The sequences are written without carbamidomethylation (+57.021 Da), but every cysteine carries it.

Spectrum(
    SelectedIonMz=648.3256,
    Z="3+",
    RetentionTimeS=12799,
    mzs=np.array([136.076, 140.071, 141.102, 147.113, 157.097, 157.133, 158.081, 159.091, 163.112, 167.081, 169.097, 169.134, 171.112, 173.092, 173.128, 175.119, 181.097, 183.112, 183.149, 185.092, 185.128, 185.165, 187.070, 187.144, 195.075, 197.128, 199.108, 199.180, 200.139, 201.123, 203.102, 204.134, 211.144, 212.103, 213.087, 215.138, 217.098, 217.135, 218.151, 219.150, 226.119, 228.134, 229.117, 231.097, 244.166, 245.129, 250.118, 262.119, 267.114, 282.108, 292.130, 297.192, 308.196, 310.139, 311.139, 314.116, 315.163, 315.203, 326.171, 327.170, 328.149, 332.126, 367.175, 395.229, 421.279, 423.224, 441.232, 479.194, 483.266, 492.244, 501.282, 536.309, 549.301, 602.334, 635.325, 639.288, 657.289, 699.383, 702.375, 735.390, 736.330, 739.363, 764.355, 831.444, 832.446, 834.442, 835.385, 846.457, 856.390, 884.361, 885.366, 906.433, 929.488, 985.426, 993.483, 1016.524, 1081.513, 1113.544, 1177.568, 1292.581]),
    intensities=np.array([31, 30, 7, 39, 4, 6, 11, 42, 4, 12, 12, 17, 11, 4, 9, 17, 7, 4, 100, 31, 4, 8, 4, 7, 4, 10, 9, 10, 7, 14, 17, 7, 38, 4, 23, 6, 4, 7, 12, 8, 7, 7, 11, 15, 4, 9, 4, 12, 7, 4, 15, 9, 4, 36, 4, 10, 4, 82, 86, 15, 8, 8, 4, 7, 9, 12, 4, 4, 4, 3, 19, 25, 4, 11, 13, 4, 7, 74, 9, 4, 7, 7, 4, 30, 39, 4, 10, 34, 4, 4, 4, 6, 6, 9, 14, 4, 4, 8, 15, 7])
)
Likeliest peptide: ETPLPIDPSM[Oxidation]FPTWPAK, probability 0.99
Mods: oxidation on M10; Molecular formula: C91H135N19O26S; Theoretical neutral mass: 1941.9546 Da; Mass error: +0.2 ppm; Bonds covered: 13 of 16; Observed mass: 1941.955 Da; Residues whose order the peaks leave open: E1-T2, P5-I6, P8-S9
Fragment assignments: int. PID 326.17, y3 315.20, y6 699.38, immonium W 159.09, y1 147.11, b3-H2O 310.14, y7 846.46, int. PLPID 536.31, b2-H2O 213.09, y4 501.28, a2 203.10, y10 1177.57, b2 231.10, y2-NH3 201.12, y8 993.48, b4-H2O 423.22, y2 218.15, y5 602.33, int. PSM[Oxidation]-H2O 314.12, int. PLPI 421.28, y3-H2O 297.19, int. PSM[Oxidation] 332.13, b3 328.15, y11 1292.58, y2-H2O 200.14, int. PIDPSM[Oxidation] 657.29, y8-CH4SO 929.49, b4 441.23, int. PLP 308.20, int. PSM[Oxidation]F 479.19, y9-CH4SO 1016.52

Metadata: Biological source: Homo sapiens. Sample conditions: material: cell line; strain: JHOS2. enzyme=trypsin. Fragmentation | HCD.